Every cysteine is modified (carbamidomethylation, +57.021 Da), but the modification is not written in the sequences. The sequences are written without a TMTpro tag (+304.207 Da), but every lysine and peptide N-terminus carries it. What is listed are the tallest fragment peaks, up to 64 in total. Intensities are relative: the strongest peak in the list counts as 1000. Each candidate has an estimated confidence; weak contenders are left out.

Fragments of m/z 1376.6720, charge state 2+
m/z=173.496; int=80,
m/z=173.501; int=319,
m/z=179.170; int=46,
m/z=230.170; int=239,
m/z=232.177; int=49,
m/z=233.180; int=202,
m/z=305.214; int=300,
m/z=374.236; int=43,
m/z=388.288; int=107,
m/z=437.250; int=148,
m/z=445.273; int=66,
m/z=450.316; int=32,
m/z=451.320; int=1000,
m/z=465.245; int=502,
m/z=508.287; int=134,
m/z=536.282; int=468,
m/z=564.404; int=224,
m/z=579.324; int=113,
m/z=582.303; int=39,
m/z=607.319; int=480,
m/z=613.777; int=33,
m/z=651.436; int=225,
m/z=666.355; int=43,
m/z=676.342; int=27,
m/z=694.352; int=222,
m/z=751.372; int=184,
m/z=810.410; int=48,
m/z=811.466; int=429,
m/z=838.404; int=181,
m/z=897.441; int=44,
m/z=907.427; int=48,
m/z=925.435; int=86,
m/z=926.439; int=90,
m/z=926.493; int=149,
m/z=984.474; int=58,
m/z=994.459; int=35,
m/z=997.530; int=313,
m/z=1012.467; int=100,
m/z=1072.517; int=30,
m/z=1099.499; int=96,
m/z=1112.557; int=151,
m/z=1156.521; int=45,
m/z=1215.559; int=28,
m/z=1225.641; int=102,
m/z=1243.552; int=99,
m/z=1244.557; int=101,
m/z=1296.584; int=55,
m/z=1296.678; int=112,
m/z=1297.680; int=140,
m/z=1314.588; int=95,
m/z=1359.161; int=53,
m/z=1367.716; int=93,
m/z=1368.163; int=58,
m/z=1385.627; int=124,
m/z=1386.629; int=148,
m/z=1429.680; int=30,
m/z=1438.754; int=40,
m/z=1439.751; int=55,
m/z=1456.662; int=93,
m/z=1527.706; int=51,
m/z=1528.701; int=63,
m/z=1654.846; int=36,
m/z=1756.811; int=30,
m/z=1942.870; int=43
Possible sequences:
1) CAASGSSSSGSAAAALDADCSLK (confident, 99%)
PTMs: only the fixed ones
Share of listed intensity explained: 83%
Bond coverage: 22 of 22
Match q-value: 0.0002
Order not fixed by the main ion series: none
Identified fragments: {"451.32": "y1+", "564.40": "y2+", "651.44": "y3+", "811.47": "y4+", "926.49": "y5+", "997.53": "y6+", "1112.56": "y7+", "1225.64": "y8+", "1296.68": "y9+", "1367.72": "y10+", "1438.75": "y11+", "465.25": "b1+", "536.28": "b2+", "607.32": "b3+", "694.35": "b4+", "751.37": "b5+", "838.40": "b6+", "925.44": "b7+", "1012.47": "b8+", "1099.50": "b9+", "1156.52": "b10+", "1243.55": "b11+", "1314.59": "b12+", "1385.63": "b13+", "1456.66": "b14+", "1527.71": "b15+", "676.34": "b4-H2O+", "907.43": "b7-H2O+", "994.46": "b8-H2O+", "1296.58": "b12-H2O+", "437.25": "a1+", "508.29": "a2+", "579.32": "a3+", "666.36": "a4+", "810.41": "a6+", "897.44": "a7+", "984.47": "a8+", "1215.56": "a11+", "1368.16": "precursor-NH3++", "305.21": "cleaved tag", "926.44": "b7+ iso1", "1244.56": "b11+ iso1", "1297.68": "y9+ iso1", "1386.63": "b13+ iso1", "1439.75": "y11+ iso1", "1528.70": "b15+ iso1"}

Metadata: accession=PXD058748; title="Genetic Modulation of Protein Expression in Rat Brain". The sample under study is from Rattus norvegicus. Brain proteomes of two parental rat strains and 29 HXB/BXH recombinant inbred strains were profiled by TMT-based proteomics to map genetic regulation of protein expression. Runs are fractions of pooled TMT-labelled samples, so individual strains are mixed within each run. The sample: material: whole brain. Proteins were subjected to digestion with trypsin. Spectra were recorded on Orbitrap Fusion using HCD fragmentation.